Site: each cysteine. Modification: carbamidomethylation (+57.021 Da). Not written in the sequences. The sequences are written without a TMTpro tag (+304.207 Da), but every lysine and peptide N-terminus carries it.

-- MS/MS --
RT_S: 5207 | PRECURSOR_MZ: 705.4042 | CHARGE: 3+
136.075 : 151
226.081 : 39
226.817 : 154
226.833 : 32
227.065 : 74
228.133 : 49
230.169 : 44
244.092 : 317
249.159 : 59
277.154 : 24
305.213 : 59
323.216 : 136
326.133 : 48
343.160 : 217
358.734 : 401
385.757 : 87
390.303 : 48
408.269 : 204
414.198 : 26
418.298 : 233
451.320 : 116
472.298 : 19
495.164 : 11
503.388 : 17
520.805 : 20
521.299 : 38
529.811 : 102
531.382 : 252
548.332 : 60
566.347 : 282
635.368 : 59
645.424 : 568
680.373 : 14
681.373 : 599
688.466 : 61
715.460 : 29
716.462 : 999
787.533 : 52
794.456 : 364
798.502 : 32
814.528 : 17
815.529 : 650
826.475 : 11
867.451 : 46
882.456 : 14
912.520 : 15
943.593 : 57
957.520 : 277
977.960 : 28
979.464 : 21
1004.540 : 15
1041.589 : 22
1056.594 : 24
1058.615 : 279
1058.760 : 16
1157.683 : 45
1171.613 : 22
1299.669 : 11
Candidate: LINAVQDVYLDS(+27.99)K
ID confidence: very likely, 90%
Elemental formula: C83[13C]14H158N18[15N]4O29
Calculated monoisotopic mass: 2113.1916 Da
Intensity explained: 78%
Bonds covered: 12 of 12
Observed mass: 2113.191 Da
Ion assignments:
451.320 y1 +K
566.347 y2 +S(+27.99)
681.373 y3 +D
794.456 y4 +L
957.520 y5 +Y
1056.594 y6 +V
1171.613 y7 +D
1299.669 y8 +Q
418.298 b1 +L
531.382 b2 +I
645.424 b3 +N
716.462 b4 +A
815.529 b5 +V
943.593 b6 +Q
1058.615 b7 +D
1157.683 b8 +V
548.332 y2-H2O
798.502 b5-NH3
1041.589 b7-NH3
390.303 a1
503.388 a2
688.466 a4
787.533 a5
228.133 int. IN
244.092 int. QD
249.159 int. YL-CO
277.154 int. YL
343.160 int. VQD
414.198 int. AVQD
136.075 Imm-Y
305.213 intact tag

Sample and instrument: The proteins had been digested by trypsin. Measurements were performed with Orbitrap Fusion Lumos as the instrument.